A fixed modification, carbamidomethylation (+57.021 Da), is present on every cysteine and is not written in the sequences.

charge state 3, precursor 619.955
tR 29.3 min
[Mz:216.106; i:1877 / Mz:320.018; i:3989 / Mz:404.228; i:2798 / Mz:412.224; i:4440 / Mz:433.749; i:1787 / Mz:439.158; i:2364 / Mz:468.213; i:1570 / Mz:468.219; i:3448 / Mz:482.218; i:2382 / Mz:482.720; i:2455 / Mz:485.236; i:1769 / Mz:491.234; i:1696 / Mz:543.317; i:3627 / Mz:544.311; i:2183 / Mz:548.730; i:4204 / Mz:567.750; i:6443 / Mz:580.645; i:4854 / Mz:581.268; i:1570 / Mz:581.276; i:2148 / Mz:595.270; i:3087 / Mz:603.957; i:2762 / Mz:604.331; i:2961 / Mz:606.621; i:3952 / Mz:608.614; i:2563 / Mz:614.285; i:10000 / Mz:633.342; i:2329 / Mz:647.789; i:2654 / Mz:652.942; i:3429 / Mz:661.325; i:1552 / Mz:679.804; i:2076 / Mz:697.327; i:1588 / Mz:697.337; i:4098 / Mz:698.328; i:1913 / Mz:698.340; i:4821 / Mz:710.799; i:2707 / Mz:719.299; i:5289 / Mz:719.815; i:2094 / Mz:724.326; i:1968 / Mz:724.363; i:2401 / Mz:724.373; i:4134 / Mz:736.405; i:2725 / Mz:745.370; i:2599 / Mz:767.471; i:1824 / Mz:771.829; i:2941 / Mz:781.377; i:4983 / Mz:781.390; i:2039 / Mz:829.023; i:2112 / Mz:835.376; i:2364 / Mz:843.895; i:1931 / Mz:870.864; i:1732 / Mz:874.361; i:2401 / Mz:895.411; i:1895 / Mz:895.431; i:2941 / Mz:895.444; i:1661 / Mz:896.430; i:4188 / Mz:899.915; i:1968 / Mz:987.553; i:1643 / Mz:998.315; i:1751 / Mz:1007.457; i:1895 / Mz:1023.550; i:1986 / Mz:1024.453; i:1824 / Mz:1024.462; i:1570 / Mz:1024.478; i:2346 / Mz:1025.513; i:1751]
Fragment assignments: 724.363 -> y(6) | 781.390 -> y(7) +G | 895.431 -> y(8) +N | 1024.462 -> y(9) +E | 581.268 -> y(10)²⁺ +H | 697.327 -> b(5) | 482.218 -> b(7)²⁺ +HE | 567.750 -> b(9)²⁺ +NG | 719.299 -> b(12)²⁺ +TSD | 404.228 -> y(3)-NH3 | 1007.457 -> y(9)-NH3 | 710.799 -> b(12)-NH3²⁺ | 614.285 -> parent-NH3³⁺ | 482.720 -> b(7)²⁺ iso1
ID: RETFYHENGTSDFVR
Certainty: 90%
Mods: none; Molecular formula: C81H116N24O27; Monoisotopic mass: 1856.8442 Da; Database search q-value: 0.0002; Residues whose order the peaks leave open: R1-Y5, T10-D12, F13-R15

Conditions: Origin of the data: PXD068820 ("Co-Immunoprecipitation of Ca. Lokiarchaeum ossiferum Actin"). The analysed material came from Candidatus Lokiarchaeum ossiferum. Sample details: material: formaldehyde-crosslinked cell lysate; treatment: anti-Lokiactin antibody pull-down; extract: immunoprecipitation, on-bead digest. Peptides were generated by digestion with trypsin. These spectra were measured on timsTOF HT.